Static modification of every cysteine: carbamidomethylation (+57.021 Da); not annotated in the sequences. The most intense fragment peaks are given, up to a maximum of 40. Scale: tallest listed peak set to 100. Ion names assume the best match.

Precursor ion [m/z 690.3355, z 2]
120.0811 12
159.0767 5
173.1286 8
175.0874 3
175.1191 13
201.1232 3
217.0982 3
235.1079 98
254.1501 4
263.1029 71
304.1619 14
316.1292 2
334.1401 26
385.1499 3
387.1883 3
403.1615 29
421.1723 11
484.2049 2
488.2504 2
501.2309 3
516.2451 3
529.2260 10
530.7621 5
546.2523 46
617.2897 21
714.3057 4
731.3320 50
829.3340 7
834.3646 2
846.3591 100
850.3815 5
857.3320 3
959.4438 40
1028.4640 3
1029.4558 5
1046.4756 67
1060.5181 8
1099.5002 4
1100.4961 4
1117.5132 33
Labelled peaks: 175.12 = y1, 120.08 = imm F, 1060.52 = y9, 850.38 = y7, 530.76 = y9++
Leading candidate: TAFPLSNSYSHR (high, 90%)
Elemental formula: C61H90N18O19 | Intensity explained: 6% | Backbone bonds with an ion: 3 of 11 | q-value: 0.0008 | Precursor neutral mass: 1378.656 Da

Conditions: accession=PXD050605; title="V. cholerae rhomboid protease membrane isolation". Sample source (organism): Vibrio cholerae O1 biovar El Tor str. N16961. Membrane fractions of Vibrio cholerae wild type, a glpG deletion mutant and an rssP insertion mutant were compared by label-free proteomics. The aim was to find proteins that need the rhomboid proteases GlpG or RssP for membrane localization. Experimental condition: strain: N16961; material: membrane fraction; fraction: gel band 10. Peptides were produced with trypsin as the protease. Instrument of acquisition: Orbitrap Fusion Lumos.